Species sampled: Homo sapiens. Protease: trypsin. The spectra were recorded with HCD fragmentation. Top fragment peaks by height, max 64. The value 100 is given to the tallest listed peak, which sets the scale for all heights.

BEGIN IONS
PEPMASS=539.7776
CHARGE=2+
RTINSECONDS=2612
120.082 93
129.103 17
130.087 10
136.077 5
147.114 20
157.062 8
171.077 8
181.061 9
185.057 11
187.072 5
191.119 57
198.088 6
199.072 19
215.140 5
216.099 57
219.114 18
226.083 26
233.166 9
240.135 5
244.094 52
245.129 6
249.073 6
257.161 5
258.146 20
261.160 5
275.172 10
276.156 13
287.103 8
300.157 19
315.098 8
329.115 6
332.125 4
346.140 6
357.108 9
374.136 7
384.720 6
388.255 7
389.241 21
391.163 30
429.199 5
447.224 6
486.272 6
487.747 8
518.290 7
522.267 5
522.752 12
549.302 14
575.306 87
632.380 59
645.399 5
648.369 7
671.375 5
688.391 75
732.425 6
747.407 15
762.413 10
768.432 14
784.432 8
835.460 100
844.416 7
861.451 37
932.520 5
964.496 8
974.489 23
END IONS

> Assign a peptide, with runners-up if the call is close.
NEFLGELQ[+0.9840]K [high, 99%]

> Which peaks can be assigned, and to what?
* 120.08 = F immonium
* 129.10 = y1-H2O
* 130.09 = y1-NH3
* 147.11 = y1
* 187.07 = internal GE
* 216.10 = a2
* 226.08 = b2-H2O
* 233.17 = internal FL-CO
* 244.09 = b2
* 258.15 = y2-H2O
* 261.16 = internal FL
* 276.16 = y2
* 300.16 = internal LGE
* 374.14 = b3-NH3
* 389.24 = y3
* 391.16 = b3
* 429.20 = internal GELQ[+0.9840]
* 447.22 = internal EFLG
* 518.29 = y4
* 575.31 = y5
* 688.39 = y6
* 835.46 = y7
* 964.50 = y8

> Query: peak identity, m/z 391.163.
Ion: b3. m/z: 391.163. Corresponds to the first 3 residues (NEF), charge 1+.

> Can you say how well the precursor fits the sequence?
Error +5.9 ppm vs. calculated m/z 539.7744.

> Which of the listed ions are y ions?
y1, y2, y3, y4, y5, y6, y7 and y8.

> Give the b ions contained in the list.
b2 and b3.